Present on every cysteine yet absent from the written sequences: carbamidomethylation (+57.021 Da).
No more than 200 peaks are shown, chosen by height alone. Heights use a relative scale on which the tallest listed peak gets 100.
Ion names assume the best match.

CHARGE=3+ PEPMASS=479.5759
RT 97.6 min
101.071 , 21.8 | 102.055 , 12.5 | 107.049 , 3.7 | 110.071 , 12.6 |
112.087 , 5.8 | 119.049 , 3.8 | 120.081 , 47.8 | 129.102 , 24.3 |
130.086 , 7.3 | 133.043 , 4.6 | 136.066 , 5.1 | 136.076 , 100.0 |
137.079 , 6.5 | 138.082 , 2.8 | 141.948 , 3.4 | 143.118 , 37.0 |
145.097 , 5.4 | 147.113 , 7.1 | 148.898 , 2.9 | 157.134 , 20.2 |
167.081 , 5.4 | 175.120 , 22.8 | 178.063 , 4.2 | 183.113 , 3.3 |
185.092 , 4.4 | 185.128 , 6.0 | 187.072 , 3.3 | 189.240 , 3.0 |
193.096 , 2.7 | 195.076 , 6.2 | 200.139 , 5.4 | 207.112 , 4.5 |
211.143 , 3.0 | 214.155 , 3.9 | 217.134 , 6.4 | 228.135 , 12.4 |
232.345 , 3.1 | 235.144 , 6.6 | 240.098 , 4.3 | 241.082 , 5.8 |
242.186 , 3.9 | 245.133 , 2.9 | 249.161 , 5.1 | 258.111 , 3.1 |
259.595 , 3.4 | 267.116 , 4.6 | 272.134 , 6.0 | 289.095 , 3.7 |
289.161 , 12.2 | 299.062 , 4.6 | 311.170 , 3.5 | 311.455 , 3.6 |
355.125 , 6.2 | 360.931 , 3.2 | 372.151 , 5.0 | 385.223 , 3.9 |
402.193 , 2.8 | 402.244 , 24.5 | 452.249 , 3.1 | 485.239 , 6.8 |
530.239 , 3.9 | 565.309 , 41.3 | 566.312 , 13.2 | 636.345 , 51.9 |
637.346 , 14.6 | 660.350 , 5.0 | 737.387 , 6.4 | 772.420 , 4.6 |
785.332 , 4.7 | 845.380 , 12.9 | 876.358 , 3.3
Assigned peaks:
m/z 101.071: a1
m/z 102.055: imm E
m/z 112.087: imm R-17
m/z 136.076: imm Y
m/z 137.079: imm Y M+1
m/z 175.120: y1
m/z 200.139: int NL-28
m/z 228.135: int NL
m/z 240.098: b2-18
m/z 241.082: b2-17
m/z 258.111: b2
m/z 272.134: y2-17
m/z 289.161: y2
m/z 355.125: b3-17
m/z 372.151: b3
m/z 385.223: y3-17
m/z 402.244: y3
m/z 485.239: b4
m/z 565.309: y4
m/z 566.312: y4 M+1
m/z 636.345: y5
m/z 637.346: y5 M+1
m/z 737.387: y6
Interpretation: QENLNTTAYINR
Confidence: very high, 99%
Chemical formula: C60H97N19O22 | Intensity explained: 54% | Backbone bonds with an ion: 9 of 11 | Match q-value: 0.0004 | Neutral mass: 1435.706 Da | Order not fixed by the main ion series: Q1-E2, N5-T6

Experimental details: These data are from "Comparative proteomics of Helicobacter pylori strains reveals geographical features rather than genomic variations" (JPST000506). The sample: organism: Helicobacter pylori. The digesting enzyme was trypsin.